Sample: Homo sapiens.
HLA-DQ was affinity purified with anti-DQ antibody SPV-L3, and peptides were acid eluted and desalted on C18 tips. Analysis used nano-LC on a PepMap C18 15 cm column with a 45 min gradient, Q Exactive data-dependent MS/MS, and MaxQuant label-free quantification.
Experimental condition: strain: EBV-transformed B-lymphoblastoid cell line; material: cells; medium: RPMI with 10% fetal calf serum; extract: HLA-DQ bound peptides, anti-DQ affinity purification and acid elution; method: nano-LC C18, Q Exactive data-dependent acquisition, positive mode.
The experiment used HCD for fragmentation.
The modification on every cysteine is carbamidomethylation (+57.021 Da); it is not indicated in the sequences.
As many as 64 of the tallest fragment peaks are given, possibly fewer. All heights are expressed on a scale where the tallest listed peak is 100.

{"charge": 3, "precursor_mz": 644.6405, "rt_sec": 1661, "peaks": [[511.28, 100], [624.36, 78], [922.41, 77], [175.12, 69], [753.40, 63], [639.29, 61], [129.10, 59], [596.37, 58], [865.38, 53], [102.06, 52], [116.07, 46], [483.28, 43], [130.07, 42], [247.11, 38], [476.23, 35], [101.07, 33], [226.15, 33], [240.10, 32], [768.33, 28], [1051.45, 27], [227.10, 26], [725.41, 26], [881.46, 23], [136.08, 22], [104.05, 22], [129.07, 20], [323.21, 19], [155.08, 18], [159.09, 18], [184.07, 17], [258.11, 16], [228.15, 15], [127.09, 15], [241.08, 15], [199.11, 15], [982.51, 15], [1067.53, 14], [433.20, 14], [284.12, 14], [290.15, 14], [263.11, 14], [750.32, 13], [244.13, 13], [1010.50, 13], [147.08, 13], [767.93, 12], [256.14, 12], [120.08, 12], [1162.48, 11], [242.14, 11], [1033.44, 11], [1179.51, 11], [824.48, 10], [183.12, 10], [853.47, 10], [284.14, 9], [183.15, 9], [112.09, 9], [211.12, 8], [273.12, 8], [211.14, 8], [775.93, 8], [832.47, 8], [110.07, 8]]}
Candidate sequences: {"RAPWIEQEGPEYWDR": 0.99}
Error: +1.8 ppm
Explained intensity: 73%
Cleavages seen: 12 of 14
Residues the ladder does not order: R1-A2, P3-W4
Fragment assignments: 175.12 is y1, 290.15 is y2, 476.23 is y3, 639.29 is y4, 768.33 is y5, 865.38 is y6, 433.20 is y6++, 922.41 is y7, 1051.45 is y8, 1179.51 is y9, 228.15 is b2, 511.28 is b4, 256.14 is b4++, 624.36 is b5, 753.40 is b6, 881.46 is b7, 1010.50 is b8, 1067.53 is b9, 273.12 is y2-NH3, 750.32 is y5-H2O, 1033.44 is y8-H2O, 1162.48 is y9-NH3, 211.12 is b2-NH3, 483.28 is a4, 596.37 is a5, 725.41 is a6, 853.47 is a7, 982.51 is a8, 127.09 is int. GP-CO, 155.08 is int. GP, 199.11 is int. PE-CO, 227.10 is int. PE, 240.10 is int. EQ-H2O, 258.11 is int. EQ, 284.12 is int. EGP, 284.14 is int. PW, 101.07 is imm Q, 102.06 is imm E, 112.09 is imm R-NH3, 136.08 is imm Y, 159.09 is imm W